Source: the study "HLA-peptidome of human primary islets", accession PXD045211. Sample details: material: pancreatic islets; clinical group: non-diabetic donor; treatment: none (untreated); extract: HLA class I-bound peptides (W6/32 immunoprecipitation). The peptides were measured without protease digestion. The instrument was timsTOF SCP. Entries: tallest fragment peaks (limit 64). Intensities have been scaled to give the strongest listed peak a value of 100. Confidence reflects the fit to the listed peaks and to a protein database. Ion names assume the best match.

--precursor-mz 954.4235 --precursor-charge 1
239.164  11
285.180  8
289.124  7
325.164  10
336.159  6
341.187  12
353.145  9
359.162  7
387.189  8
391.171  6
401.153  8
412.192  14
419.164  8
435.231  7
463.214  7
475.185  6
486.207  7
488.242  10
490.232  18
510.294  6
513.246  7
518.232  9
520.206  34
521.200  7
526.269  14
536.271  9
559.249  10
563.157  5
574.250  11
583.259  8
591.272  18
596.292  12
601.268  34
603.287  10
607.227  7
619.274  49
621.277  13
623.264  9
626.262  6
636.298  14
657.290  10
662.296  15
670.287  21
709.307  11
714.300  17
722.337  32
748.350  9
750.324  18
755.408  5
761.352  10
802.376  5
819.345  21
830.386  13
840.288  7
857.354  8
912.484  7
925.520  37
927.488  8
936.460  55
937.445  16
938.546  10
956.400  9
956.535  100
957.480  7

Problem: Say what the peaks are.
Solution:
* 336.159 = y3
* 435.231 = y4
* 536.271 = y5
* 722.337 = y7
* 419.164 = b4
* 520.206 = b5
* 619.274 = b6
* 750.324 = b7
* 401.153 = b4-H2O
* 601.268 = b6-H2O
* 819.345 = b8-H2O
* 591.272 = a6
* 387.189 = internal GETV
* 521.200 = b5 isotope

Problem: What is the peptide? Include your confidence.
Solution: TMGETVMSV [99%]

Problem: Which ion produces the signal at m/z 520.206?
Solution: That's b5 at m/z 520.206, in other words the first 5 residues (TMGET), charge 1+.

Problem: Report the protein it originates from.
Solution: tRNA selenocysteine 1-associated protein 1 (TRNAU1AP, Q9NX07), residues 25 to 33.

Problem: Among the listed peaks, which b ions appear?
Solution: b4, b5, b6 and b7.